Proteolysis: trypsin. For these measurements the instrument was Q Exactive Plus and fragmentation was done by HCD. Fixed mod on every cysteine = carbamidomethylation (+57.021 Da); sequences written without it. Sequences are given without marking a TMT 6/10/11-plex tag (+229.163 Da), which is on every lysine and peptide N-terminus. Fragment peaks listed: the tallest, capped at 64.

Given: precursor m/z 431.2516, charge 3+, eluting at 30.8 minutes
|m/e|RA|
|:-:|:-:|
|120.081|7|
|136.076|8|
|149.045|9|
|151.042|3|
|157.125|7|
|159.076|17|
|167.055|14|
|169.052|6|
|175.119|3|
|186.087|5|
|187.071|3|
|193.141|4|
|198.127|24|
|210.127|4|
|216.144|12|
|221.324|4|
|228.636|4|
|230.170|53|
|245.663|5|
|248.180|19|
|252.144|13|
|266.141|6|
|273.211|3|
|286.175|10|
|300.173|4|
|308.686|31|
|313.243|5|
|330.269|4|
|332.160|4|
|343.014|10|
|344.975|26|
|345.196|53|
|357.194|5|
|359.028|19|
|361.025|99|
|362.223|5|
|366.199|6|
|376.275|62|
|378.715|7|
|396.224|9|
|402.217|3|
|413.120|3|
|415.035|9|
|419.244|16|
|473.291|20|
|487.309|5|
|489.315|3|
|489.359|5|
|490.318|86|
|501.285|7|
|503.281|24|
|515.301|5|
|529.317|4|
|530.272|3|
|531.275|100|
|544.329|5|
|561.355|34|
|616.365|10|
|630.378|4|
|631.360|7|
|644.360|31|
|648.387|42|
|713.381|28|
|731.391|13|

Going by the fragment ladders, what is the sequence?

At charge 3+, a precursor m/z of 431.2516 gives a neutral mass of 1290.733 Da.

The y ladder begins at 19.018 (water plus a proton) and is read from the C-terminus:
y1 376.275: +357.257 = K(+229.16)
y2 490.318: +114.043 = N
y3 561.355: +71.037 = A
y4 648.387: +87.032 = S
Subtracting the last y ion from MH+: 643.35 = a gap of unknown composition

b fragments, read from the N-terminus, starting with one proton (1.007):
b1 345.196: +344.189 = D with the terminal +229.16
b2 531.275: +186.079 = W
b3 644.360: +113.085 = L/I
b4 731.391: +87.031 = S
Last b ion to MH+ minus water: 542.34 = a gap of unknown composition

The peptide assignment is DWISANK, for which the calculated mass is 1290.734 Da. The ladders do not distinguish L from I.

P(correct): 99%
Annotation: 159.076 internal SA, 186.087 internal AN, 230.170 intact tag, 245.663 y2++, 300.173 internal WI, 345.196 b1, 376.275 y1, 473.291 y2-NH3, 490.318 y2, 503.281 a2, 531.275 b2, 544.329 y3-NH3, 561.355 y3, 616.365 a3, 630.378 y4-H2O, 631.360 y4-NH3, 644.360 b3, 648.387 y4, 713.381 b4-H2O, 731.391 b4